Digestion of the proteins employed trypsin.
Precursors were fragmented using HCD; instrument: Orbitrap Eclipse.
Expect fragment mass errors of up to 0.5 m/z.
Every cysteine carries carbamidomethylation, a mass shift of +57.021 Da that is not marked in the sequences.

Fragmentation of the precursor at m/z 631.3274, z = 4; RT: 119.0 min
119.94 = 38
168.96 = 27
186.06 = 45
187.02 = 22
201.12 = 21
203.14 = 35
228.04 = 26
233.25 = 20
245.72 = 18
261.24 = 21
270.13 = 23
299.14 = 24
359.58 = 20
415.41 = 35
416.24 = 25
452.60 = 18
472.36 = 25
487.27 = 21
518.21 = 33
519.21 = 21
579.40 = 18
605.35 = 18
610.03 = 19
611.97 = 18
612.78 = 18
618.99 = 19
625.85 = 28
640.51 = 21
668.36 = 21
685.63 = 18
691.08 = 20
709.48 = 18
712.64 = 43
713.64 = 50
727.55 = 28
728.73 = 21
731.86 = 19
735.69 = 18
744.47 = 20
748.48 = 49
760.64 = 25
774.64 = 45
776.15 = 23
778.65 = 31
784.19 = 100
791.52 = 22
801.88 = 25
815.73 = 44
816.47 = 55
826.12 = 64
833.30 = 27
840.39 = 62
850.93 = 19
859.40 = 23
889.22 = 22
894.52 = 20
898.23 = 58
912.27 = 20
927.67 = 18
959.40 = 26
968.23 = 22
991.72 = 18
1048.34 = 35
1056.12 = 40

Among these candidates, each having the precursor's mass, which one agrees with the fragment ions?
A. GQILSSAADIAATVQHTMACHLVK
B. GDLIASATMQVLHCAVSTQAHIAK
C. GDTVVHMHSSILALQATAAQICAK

Best fit: A

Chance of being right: 0.99
Fragment matches:
y14++	784.19
y15++ or y7-H2O	840.39
y16++	898.23
b15++	713.64
y13++	748.48
b2	186.06
y12++	712.64
y20++	1056.12
y6	727.55
b2-NH3	168.96
b17++	833.30
y8	959.40
b3	299.14
y10++	612.78